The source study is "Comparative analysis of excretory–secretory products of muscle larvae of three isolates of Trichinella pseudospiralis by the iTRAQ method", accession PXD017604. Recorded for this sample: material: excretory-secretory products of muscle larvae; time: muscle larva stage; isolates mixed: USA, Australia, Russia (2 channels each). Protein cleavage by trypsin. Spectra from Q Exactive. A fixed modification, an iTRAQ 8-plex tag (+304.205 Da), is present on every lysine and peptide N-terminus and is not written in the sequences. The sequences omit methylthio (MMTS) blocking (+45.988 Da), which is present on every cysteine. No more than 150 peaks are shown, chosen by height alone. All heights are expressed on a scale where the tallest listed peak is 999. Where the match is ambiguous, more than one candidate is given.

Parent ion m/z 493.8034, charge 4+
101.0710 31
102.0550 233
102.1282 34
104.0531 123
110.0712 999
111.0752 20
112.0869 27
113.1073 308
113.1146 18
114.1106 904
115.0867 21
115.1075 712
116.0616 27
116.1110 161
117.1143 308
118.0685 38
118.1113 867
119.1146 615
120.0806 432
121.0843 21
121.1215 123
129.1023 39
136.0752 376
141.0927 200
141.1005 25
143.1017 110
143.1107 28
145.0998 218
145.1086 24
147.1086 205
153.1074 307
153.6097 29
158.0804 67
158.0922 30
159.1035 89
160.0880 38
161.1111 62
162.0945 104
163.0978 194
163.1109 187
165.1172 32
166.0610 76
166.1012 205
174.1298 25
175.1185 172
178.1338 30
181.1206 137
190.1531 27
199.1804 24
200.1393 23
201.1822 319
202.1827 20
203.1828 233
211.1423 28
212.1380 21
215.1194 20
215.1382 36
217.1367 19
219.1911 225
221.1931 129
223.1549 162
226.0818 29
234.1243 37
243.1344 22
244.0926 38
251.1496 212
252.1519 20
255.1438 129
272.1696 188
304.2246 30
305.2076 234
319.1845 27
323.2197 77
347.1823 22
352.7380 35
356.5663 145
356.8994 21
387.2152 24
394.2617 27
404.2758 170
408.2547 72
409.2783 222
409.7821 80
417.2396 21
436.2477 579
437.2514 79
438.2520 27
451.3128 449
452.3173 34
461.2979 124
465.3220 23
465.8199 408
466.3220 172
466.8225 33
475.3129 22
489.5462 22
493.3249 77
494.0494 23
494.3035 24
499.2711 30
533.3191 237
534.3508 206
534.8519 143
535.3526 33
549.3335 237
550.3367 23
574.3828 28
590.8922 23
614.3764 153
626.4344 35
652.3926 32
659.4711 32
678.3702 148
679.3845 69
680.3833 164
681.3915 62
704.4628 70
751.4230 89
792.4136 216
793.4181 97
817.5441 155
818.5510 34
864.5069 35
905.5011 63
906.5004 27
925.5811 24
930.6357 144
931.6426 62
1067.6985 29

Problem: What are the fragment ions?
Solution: 175.1185 (y(1)) | 272.1696 (y(2)) | 704.4628 (y(3)) | 352.7380 (y(3)^2) | 817.5441 (y(4)) | 409.2783 (y(4)^2) | 930.6357 (y(5)) | 465.8199 (y(5)^2) | 1067.6985 (y(6)) | 534.3508 (y(6)^2) | 356.5663 (y(6)^3) | 590.8922 (y(7)^2) | 394.2617 (y(7)^3) | 436.2477 (b(1)) | 549.3335 (b(2)) | 678.3702 (b(3)) | 792.4136 (b(4)) | 905.5011 (b(5)) | 158.0922 (y(1)-17) | 255.1438 (y(2)-17) | 408.2547 (a(1)) | 489.5462 (prec-17^4) | 659.4711 (internal LIK) | 102.0550 (imm E) | 104.0531 (imm M) | 110.0712 (imm H) | 112.0869 (imm R-17) | 305.2076 (tag ion) | 113.1073 (tag reporter) | 113.1146 (tag reporter) | 114.1106 (tag reporter) | 115.1075 (tag reporter) | 116.1110 (tag reporter) | 117.1143 (tag reporter) | 118.1113 (tag reporter) | 119.1146 (tag reporter) | 121.1215 (tag reporter) | 111.0752 (imm H 13C) | 356.8994 (y(6)^3 13C) | 409.7821 (y(4)^2 13C) | 437.2514 (b(1) 13C) | 438.2520 (b(1) 13C2) | 466.3220 (y(5)^2 13C) | 466.8225 (y(5)^2 13C2) | 534.8519 (y(6)^2 13C) | 535.3526 (y(6)^2 13C2) | 550.3367 (b(2) 13C) | 793.4181 (b(4) 13C) | 818.5510 (y(4) 13C) | 906.5004 (b(5) 13C) | 931.6426 (y(5) 13C)

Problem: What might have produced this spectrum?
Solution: MLENLHLIKPR
Confidence in the match: high
Also possible: none

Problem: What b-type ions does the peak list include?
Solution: b1, b2, b3, b4 and b5.